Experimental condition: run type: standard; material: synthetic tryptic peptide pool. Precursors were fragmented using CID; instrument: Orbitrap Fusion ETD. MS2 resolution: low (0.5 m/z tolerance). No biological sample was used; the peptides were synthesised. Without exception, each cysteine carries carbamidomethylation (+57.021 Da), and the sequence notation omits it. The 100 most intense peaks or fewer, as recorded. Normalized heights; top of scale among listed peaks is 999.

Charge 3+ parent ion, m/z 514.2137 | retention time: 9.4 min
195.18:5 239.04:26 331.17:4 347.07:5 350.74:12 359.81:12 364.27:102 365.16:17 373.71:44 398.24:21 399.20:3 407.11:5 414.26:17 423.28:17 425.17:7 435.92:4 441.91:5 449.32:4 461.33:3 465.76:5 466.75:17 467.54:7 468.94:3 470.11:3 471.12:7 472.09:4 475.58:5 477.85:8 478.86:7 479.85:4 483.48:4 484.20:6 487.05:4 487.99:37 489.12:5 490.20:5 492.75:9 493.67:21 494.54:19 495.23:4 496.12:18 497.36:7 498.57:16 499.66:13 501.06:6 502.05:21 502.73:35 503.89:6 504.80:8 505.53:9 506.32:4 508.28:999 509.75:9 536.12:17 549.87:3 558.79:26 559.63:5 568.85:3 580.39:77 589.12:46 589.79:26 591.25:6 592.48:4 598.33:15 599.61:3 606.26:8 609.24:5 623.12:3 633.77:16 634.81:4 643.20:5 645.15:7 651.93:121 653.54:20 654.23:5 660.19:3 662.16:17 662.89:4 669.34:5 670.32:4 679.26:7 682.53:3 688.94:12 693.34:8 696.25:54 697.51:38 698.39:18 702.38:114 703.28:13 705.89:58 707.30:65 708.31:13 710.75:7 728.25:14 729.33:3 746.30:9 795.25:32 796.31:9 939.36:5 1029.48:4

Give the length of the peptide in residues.
It has 14 residues.

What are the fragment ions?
{"364.27": "y3 +CGK", "696.25": "y6 +CGD", "795.25": "y7 +V", "398.24": "y7 2+", "558.79": "y10 2+ +SPH", "651.93": "y12 2+ +GE", "702.38": "y13 2+ +T", "239.04": "b2 +HT", "373.71": "b7 2+", "589.12": "b11 2+", "580.39": "b11-H2O 2+", "508.28": "precursor-H2O 3+", "365.16": "y3 M+1", "796.31": "y7 M+1"}

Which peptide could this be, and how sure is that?
HTGESPHVCGDCGK, 0.99

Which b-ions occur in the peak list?
b2, b7 and b11.

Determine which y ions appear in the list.
y3, y6, y7, y10, y12 and y13.